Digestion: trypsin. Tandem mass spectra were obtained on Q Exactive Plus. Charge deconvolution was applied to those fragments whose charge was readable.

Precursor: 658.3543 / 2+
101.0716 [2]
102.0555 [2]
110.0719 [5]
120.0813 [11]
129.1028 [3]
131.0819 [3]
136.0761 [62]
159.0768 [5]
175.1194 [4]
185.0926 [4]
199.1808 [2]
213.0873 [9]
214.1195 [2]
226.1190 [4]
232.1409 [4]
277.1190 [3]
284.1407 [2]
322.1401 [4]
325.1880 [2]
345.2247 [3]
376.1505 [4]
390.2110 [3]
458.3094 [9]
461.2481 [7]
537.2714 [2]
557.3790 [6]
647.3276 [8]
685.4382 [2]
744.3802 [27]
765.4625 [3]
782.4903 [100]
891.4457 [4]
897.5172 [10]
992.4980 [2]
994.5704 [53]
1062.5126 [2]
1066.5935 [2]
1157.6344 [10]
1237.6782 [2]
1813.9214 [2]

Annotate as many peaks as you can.
- y1, 175.1194
- y2, 232.1409
- y3, 345.2247
- y4, 458.3094
- y5, 557.3790
- y6, 685.4382
- y7, 782.4903
- y8, 897.5172
- y9, 994.5704
- y10, 1157.6344
- b2, 159.0768
- b3, 322.1401
- y7-NH3, 765.4625
- a2, 131.0819
- int PD-CO, 185.0926
- int PD, 213.0873
- int PQ, 226.1190
- int PQV, 325.1880
- int YPD, 376.1505
- int PDPQV, 537.2714
- imm(Q), 101.0716
- imm(Y), 136.0761

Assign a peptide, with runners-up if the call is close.
SAYPDPQVLIGR
Confidence: confident, 99%

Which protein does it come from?
Methionine--tRNA ligase (metG, A0ABD0BNS1), residues 621 to 632.